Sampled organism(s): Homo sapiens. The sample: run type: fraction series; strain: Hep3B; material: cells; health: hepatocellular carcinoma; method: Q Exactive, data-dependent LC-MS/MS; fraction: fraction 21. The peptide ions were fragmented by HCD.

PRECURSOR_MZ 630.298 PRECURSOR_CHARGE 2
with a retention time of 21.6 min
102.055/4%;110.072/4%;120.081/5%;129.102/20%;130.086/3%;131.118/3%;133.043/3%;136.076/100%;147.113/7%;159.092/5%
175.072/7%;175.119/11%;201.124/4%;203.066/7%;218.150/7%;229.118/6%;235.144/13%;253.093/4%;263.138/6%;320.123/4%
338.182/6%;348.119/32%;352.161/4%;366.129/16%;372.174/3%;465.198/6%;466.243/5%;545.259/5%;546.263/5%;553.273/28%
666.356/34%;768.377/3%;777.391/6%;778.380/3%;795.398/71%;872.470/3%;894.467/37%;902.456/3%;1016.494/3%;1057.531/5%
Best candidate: DSYVELSQYR
Reliability: confident
Also possible: none close
Elemental formula: C55H82N14O20; Monoisotopic mass: 1258.5830 Da; Matched intensity: 81%; Backbone bonds with an ion: 8 of 9; Protein: Nuclear cap-binding protein subunit 2 (NCBP2, P52298)
Peak assignments:
102.055,immonium E
136.076,immonium Y
175.072,a2+
175.119,y1+
201.124,int(LS)
203.066,b2+
229.118,int(VE)
235.144,int(YV-CO)
263.138,int(YV)
338.182,y2+
348.119,b3-H2O+
366.129,b3+
465.198,b4+
466.243,y3+
553.273,y4+
666.356,y5+
777.391,y6-H2O+
795.398,y6+
894.467,y7+
1057.531,y8+